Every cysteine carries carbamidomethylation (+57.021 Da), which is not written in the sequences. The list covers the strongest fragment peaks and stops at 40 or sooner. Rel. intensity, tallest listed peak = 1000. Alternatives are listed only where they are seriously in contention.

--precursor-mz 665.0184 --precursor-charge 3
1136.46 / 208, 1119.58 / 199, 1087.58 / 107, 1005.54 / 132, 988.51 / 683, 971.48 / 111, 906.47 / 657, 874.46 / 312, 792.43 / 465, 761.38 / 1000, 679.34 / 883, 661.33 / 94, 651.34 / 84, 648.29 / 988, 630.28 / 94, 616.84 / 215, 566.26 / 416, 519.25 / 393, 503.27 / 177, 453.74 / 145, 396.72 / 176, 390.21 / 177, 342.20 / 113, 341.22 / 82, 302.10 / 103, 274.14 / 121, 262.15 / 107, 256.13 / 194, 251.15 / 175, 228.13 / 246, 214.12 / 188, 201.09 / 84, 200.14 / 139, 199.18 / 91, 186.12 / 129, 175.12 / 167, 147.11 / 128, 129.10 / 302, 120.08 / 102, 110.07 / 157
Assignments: Imm-H 110.07, y1+ 175.12, NV-CO internal 186.12, LN-CO internal 200.14, AE internal 201.09, NV internal 214.12, LN internal 228.13, b2+ 251.15, y2+ 262.15, LLN internal 341.22, y3+ 390.21, b7++ 396.72, b8++ 453.74, b9++ 503.27, y4+ 519.25, b5+ 566.26, b11++ 616.84, y5-H2O+ 630.28, y5+ 648.29, a6+ 651.34, b6-H2O+ 661.33, b6+ 679.34, y6+ 761.38, b7+ 792.43, y7+ 874.46, b8+ 906.47, y8-NH3+ 971.48, y8+ 988.51, b9+ 1005.54, y9+ 1087.58, b10+ 1119.58
First choice: HLDAELLNVNLLEEQSR - 99%
Mods: none | Calculated monoisotopic mass: 1992.0276 Da | Precursor mass error: +2.9 ppm | Bond coverage: 13 of 16 | Observed mass: 1992.033 Da

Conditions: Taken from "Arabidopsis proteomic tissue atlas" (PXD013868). The sample is from Arabidopsis thaliana. Atlas of the proteome and phosphoproteome of 30 tissues of Arabidopsis thaliana Col-0, with protein complex profiling by size-exclusion chromatography in leaf, flower and root, and a seed protein chase experiment with cycloheximide or MG132 over 8 to 24 h. Each sample was deeply fractionated offline, so runs are fractions of samples. Experimental condition: strain: Columbia-0; genotype: wild type. The digest was prepared with trypsin. How were the spectra acquired? On Q Exactive HF, using HCD.